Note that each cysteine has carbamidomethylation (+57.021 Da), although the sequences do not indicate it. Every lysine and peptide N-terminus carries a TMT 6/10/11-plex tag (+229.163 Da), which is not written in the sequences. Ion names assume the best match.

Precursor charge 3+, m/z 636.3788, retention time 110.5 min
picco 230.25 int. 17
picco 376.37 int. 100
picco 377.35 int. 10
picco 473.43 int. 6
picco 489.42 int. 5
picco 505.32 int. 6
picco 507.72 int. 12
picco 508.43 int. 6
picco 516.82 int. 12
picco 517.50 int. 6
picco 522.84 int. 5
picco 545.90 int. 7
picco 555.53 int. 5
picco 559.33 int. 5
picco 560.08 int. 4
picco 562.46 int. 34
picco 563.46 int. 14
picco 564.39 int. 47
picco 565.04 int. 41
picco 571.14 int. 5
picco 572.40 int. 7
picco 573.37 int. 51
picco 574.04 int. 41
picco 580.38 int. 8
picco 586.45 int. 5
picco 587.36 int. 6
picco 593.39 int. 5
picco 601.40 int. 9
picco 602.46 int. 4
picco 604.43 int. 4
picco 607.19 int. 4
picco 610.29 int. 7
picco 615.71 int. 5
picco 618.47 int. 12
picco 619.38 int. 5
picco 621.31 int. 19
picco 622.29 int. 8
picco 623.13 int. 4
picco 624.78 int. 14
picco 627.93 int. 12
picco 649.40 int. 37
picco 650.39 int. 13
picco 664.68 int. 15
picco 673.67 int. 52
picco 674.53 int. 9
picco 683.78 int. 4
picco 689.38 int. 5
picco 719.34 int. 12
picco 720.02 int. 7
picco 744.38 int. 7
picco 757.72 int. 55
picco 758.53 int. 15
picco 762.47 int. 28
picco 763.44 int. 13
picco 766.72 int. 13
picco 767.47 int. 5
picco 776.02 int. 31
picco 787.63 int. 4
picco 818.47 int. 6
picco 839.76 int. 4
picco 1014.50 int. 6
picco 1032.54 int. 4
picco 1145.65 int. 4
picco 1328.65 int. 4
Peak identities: y1 +K (376.37), y2 +W (562.46), y3 +S (649.40), y4 +L (762.47), b3 +DYI (621.31), b7 (1032.54), b7^2 (516.82), b8 +I (1145.65), b8^2 (573.37), b10^2 +LS (673.67), b11^2 +W (766.72), y4-H2O (744.38), y8-H2O^2 (586.45), b7-H2O^2 (507.72), b8-H2O^2 (564.39), b10-H2O^2 (664.68), b11-H2O^2 (757.72), a3 (593.39), y1 isotope (377.35), y2 isotope (563.46), b3 isotope (622.29), y3 isotope (650.39), y4 isotope (763.44)
Match: DYIPLNSILSWK
How sure: 99%
Could also be: -
Theoretical neutral mass: 1906.0970 Da; Mass error: +9.2 ppm; Explained intensity: 60%; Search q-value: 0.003; Protein's organism: Homo sapiens; Precursor neutral mass: 1906.115 Da

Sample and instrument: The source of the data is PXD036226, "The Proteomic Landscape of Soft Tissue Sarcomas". The sample under study is from Homo sapiens. Conditions of this sample: material: formalin-fixed paraffin-embedded tumour tissue; clinical group: soft tissue sarcoma; mixed: 10 sarcoma patient samples plus pooled reference; fraction: high-pH fraction 05. The sample was digested using trypsin. Acquisition: CID on Orbitrap Fusion Lumos. The fragment scans are low resolution (about ±0.5 m/z).